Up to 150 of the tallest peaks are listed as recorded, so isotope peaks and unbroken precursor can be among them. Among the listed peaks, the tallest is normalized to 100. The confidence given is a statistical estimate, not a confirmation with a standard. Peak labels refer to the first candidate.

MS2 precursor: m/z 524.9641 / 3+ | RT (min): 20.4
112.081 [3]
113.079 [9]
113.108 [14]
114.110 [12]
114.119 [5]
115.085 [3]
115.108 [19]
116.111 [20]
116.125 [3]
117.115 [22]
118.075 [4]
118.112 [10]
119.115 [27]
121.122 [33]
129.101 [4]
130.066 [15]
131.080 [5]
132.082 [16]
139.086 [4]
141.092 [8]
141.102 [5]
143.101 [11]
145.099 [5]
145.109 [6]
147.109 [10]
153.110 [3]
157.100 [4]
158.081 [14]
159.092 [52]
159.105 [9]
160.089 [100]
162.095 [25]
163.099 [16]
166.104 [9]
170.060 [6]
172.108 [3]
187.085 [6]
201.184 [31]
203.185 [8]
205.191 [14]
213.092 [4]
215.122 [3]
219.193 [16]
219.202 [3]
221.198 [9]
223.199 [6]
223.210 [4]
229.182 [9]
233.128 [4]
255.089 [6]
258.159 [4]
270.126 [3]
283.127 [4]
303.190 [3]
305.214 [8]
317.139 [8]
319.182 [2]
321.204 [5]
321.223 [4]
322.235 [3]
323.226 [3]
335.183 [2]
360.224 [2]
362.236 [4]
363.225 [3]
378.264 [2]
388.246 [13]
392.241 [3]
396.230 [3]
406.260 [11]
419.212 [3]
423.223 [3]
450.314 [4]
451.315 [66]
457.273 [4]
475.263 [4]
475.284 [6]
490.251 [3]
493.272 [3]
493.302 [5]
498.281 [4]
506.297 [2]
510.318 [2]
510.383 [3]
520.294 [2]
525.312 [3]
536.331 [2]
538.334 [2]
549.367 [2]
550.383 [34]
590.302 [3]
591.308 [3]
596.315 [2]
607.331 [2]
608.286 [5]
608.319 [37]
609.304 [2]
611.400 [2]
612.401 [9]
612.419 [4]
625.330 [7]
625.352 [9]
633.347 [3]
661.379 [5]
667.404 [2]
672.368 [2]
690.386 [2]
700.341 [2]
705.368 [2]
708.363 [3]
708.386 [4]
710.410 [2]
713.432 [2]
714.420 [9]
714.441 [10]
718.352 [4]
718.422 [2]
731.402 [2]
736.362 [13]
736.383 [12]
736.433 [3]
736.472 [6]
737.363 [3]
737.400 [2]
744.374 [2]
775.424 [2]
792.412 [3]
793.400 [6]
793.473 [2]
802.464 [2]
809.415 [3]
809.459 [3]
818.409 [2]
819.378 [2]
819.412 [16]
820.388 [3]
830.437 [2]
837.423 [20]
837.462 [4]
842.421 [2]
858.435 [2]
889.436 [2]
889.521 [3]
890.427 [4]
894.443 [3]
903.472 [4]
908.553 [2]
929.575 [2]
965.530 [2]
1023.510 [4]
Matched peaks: y(1) 451.315 | y(2) 550.383 | y(3) 736.472 | b(1) 406.260 | b(2) 493.302 | b(3) 608.319 | b(4) 736.383 | b(5) 837.423 | b(6) 1023.510 | y(3)-17^2+ 360.224 | b(2)-18 475.284 | b(3)-18 590.302 | b(5)-18 819.412 | b(5)-17 820.388 | a(1) 378.264 | a(4) 708.386 | Imm-W 159.092 | intact tag 305.214 | reporter 113.108 | reporter 114.110 | reporter 114.119 | reporter 115.108 | reporter 116.111 | reporter 117.115 | reporter 118.112 | reporter 119.115 | reporter 121.122
Call: [iTRAQ8plex]-TSDQTWVK[iTRAQ8plex] (almost certain)
Modified residues: an iTRAQ 8-plex tag on the N-terminus and an iTRAQ 8-plex tag on K8 | Precursor error: -4.1 ppm | Share of listed intensity explained: 39% | Protein: Cytoplasmic dynein 1 heavy chain 1 (Dync1h1, Q9JHU4) | Protein positions: 2693-2700 | Species: Mus musculus | Precursor neutral mass: 1571.870 Da

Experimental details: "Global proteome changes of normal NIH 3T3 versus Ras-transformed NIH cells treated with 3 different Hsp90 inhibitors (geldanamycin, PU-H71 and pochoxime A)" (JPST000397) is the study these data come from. Sample organism: Mus musculus. Experimental condition: material: cultured fibroblast cells; time: 24 h treatment; medium: DMEM with 10% fetal bovine serum; mixed in run: normal NIH-3T3 and Ras-transformed NIH-3T3 cells treated with vehicle (DMSO), geldanamycin, PU-H71 or pochoxime A. The peptides come from proteins digested with trypsin. MS used: TripleTOF 5600.